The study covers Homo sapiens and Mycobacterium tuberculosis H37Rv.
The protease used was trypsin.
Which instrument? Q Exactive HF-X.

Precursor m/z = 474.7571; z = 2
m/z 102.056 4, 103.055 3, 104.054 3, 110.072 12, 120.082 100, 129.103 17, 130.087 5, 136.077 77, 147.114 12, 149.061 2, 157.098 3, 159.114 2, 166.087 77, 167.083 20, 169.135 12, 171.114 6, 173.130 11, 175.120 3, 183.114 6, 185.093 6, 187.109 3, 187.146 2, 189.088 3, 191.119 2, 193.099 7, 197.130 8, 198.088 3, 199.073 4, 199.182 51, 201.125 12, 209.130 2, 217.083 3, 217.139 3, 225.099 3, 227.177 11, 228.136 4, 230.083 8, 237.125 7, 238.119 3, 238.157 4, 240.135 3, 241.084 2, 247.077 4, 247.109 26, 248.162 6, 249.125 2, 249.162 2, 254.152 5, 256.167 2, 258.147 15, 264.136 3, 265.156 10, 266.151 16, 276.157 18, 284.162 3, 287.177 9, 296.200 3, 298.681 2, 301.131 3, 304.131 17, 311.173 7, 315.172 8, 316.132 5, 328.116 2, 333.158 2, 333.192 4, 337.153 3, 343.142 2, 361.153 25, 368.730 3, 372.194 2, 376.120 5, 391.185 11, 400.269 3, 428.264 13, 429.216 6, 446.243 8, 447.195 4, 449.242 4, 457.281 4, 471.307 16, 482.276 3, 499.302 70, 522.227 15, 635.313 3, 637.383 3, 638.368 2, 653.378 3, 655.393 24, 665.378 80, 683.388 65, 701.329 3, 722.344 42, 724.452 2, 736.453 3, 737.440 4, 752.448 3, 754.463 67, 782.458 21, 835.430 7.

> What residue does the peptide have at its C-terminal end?
Lysine, symbol K.

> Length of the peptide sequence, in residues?
The peptide has 8 residues.

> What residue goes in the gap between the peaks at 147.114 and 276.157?
The step is 129.043; glutamate (E) has residue mass 129.043 and matches it.

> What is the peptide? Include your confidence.
IISIMDEK - 99%

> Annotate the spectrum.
{"102.056": "immonium E", "104.054": "immonium M", "129.103": "y1-H2O", "130.087": "y1-NH3", "147.114": "y1", "199.182": "a2", "227.177": "b2", "258.147": "y2-H2O", "276.157": "y2", "296.200": "b3-H2O", "391.185": "y3", "522.227": "y4", "635.313": "y5", "722.344": "y6", "835.430": "y7"}

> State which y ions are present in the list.
y1, y2, y3, y4, y5, y6 and y7.

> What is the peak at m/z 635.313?
Identity of m/z 635.313: y5 - the last 5 residues (IMDEK), charge 1+.